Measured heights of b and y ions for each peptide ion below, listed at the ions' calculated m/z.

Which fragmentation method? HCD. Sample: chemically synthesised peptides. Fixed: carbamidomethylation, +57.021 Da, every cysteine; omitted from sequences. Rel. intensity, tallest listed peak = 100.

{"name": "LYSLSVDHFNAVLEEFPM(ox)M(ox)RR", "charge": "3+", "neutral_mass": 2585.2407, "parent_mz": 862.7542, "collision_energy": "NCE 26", "mz_array": [175.119,277.155,364.187,435.210,762.869,904.932,962.446,1011.980,1055.496,1062.526,1112.038,1155.554], "intensity_array": [28.3,55.0,49.6,21.8,25.3,47.6,77.5,25.7,64.1,17.8,24.9,100.0], "annotation": ["y1","b2","b3","y6 2+","y12 2+","y14 2+","y15 2+","y16 2+","y17 2+","b9","y18 2+","y19 2+"]}

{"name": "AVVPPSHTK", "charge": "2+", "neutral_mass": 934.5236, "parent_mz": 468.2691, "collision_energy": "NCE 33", "mz_array": [147.113,171.113,270.181,333.682,472.251,569.304,666.357,765.425], "intensity_array": [38.8,49.7,8.9,38.5,7.6,33.6,100.0,12.0], "annotation": ["y1","b2","b3","y6 2+","y4","y5","y6","y7"]}

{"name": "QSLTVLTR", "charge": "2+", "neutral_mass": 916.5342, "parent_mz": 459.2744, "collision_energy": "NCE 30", "mz_array": [175.119,216.098,276.167,295.187,329.182,389.251,488.319,589.367,702.451,789.483], "intensity_array": [18.1,10.5,21.8,2.5,4.7,87.7,67.9,100.0,58.4,26.5], "annotation": ["y1","b2","y2","y5 2+","b3","y3","y4","y5","y6","y7"]}

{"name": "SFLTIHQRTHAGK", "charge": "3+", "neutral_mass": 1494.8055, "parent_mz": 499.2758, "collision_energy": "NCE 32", "mz_array": [147.113,204.134,235.108,275.171,348.192,399.222,412.230,449.239,467.752,513.278,524.294,574.818,611.328,631.360,669.379,675.357,704.894,797.438,934.497,1047.581], "intensity_array": [4.8,7.2,28.5,10.6,3.0,2.5,2.6,2.0,31.8,2.1,17.3,59.8,1.1,100.0,5.6,0.8,5.6,12.2,9.7,2.3], "annotation": ["y1","y2","b2","y3","b3","y7 2+","y4","b4","y8 2+","y5","y9 2+","y10 2+","b10 2+","y11 2+","y6","b12 2+","y12 2+","y7","y8","y9"]}

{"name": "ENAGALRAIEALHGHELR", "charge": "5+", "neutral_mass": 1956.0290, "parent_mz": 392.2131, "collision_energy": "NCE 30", "mz_array": [175.119,250.133,277.656,288.203,306.167,311.507,374.696,417.246,431.238,466.757,467.928,505.623,529.302,531.278,548.309,554.305,611.326,748.385], "intensity_array": [23.5,7.9,3.7,44.1,15.9,2.1,99.1,20.6,13.4,24.1,20.7,40.0,18.0,25.7,49.9,21.4,100.0,33.6], "annotation": ["y1","y6 3+","y4 2+","y2","y5 2+","y8 3+","y6 2+","y3","y7 2+","y8 2+","y12 3+","y13 3+","y14 3+","y9 2+","y15 3+","y4","y5","y6"]}

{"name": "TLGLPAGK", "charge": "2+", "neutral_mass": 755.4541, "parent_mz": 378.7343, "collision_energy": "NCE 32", "mz_array": [147.113,204.134,215.139,272.160,275.171,372.224,485.308,542.330,655.414], "intensity_array": [13.7,24.7,14.7,9.2,8.0,100.0,6.4,44.7,7.1], "annotation": ["y1","y2","b2","b3","y3","y4","y5","y6","y7"]}